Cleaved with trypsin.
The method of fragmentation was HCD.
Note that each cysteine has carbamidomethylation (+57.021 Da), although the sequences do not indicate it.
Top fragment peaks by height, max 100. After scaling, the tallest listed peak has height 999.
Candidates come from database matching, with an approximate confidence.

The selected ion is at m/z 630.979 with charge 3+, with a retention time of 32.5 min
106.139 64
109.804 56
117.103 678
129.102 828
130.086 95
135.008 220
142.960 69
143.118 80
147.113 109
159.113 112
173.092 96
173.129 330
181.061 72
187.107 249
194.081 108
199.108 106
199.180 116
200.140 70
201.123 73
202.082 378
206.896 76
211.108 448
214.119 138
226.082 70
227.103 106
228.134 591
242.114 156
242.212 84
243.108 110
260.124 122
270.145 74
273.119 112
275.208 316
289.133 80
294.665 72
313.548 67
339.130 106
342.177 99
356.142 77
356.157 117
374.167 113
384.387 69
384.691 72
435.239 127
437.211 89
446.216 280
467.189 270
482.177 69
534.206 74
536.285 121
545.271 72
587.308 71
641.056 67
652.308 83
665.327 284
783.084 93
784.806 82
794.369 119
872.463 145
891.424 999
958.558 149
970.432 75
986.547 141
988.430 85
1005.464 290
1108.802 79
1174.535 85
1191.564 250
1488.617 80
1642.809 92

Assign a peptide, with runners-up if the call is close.
VQNSATVSVNPEETCKK (99%)

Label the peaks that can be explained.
[(147.113, "y1"), (275.208, "y2"), (435.239, "y3"), (536.285, "y4"), (665.327, "y5"), (794.369, "y6"), (891.424, "y7"), (446.216, "y7^2+"), (1005.464, "y8"), (1191.564, "y10"), (228.134, "b2"), (342.177, "b3"), (129.102, "y1-H2O"), (130.086, "y1-NH3"), (437.211, "y7-H2O^2+"), (988.430, "y8-NH3"), (1174.535, "y10-NH3"), (211.108, "b2-NH3"), (200.140, "a2"), (242.114, "internal SAT-H2O"), (260.124, "internal SAT"), (273.119, "internal NSA"), (356.142, "internal PEE"), (374.167, "internal NSAT")]

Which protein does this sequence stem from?
Mucin 17, cell surface associated (Muc17, E9PWP7), residues 4307 to 4323.

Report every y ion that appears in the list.
y1, y2, y3, y4, y5, y6, y7, y8 and y10.

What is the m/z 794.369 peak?
The peak at m/z 794.369 belongs to y6, i.e. the last 6 residues (EETCKK), charge 1+.

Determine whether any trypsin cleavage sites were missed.
1; cleavage was missed after K16.